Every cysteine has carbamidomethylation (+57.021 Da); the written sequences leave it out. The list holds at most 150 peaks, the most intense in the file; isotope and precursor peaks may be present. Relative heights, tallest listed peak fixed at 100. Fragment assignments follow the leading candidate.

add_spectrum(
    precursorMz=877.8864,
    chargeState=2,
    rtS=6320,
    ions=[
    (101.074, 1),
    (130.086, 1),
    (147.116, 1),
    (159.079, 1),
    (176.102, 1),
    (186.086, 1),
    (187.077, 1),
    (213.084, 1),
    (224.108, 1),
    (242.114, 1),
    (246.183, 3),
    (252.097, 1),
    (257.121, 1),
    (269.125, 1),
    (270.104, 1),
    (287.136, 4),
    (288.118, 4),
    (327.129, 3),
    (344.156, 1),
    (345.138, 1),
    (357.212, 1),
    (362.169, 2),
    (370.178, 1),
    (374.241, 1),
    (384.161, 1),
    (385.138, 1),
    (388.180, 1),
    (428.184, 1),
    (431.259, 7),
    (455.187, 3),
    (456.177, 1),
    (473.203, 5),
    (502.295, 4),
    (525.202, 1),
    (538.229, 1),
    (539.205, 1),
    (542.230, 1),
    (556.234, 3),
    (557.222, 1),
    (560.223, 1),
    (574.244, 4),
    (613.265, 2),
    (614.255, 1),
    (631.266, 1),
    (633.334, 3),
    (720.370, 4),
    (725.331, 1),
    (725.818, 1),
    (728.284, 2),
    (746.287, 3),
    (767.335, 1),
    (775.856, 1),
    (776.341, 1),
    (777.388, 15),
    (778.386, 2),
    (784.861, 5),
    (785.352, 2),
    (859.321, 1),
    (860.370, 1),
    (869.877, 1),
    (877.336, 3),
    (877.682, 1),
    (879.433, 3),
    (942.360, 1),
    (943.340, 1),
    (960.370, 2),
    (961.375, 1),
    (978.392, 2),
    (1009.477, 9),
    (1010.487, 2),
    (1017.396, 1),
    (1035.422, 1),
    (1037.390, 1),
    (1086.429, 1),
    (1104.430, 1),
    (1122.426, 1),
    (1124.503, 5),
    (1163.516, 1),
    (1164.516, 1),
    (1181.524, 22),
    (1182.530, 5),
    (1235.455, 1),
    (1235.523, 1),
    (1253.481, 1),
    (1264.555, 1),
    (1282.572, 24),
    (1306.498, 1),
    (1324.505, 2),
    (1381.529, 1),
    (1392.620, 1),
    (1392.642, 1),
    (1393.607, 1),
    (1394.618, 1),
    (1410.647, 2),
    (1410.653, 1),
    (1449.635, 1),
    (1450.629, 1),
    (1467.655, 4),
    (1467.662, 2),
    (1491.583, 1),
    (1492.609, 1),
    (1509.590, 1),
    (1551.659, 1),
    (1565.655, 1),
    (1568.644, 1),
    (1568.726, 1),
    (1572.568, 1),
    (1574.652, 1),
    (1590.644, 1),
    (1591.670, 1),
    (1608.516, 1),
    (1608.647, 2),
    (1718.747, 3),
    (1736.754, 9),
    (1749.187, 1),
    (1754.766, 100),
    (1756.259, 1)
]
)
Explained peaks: 130.086: y1-NH3, 159.079: a2, 186.086: int(GQ), 246.183: y2, 257.121: int(AGQ), 269.125: int(TGQ-H2O), 270.104: b3-H2O, 287.136: int(TGQ), 288.118: b3, 327.129: b4-H2O, 344.156: int(GQTG), 345.138: b4, 357.212: y3-NH3, 374.241: y3, 388.180: int(TGQT), 431.259: y4, 455.187: b5-H2O, 456.177: b5-NH3, 473.203: b5, 502.295: y5, 556.234: b6-H2O, 557.222: b6-NH3, 574.244: b6, 613.265: b7-H2O, 631.266: b7, 633.334: y6, 720.370: y7, 725.331: y15-H2O(2+), 725.818: y15-NH3(2+), 728.284: b8-H2O, 746.287: b8, 775.856: y16-H2O(2+), 776.341: y16-NH3(2+), 777.388: y8, 778.386: y8 iso1, 784.861: y16(2+), 859.321: b9-H2O, 960.370: b10-H2O, 961.375: b10-H2O iso1, 978.392: b10, 1009.477: y10, 1010.487: y10 iso1, 1017.396: b11-H2O, 1104.430: b12-H2O, 1122.426: b12, 1124.503: y11, 1163.516: y12-H2O, 1164.516: y12-H2O iso1, 1181.524: y12, 1182.530: y12 iso1, 1235.455: b13-H2O, 1253.481: b13, 1264.555: y13-H2O, 1282.572: y13, 1306.498: b14-H2O, 1324.505: b14, 1381.529: b15, 1392.620: y14-H2O, 1393.607: y14-NH3, 1394.618: y14-NH3 iso1, 1410.647: y14, 1449.635: y15-H2O, 1450.629: y15-NH3, 1467.655: y15, 1491.583: b16-H2O, 1509.590: b16, 1551.659: y16-NH3, 1590.644: b17-H2O, 1608.647: b17, 1754.766: precursor
Sequence: DATGQTGDMTGSMAGQVK (prob. 99%)
Modified residues: none; Calculated mass: 1753.7611 Da; Mass error: -1.6 ppm; Explained intensity: 86%; Backbone bonds with an ion: 15 of 17; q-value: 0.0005

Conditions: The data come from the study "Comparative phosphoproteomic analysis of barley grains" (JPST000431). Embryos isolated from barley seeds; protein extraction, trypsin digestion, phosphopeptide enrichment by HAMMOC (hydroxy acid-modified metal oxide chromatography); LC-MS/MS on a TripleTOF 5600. The sample: organism: Hordeum vulgare; material: seed embryo; extract: phosphopeptide enrichment (HAMMOC). Digestion enzyme: trypsin. Recorded on TripleTOF 5600.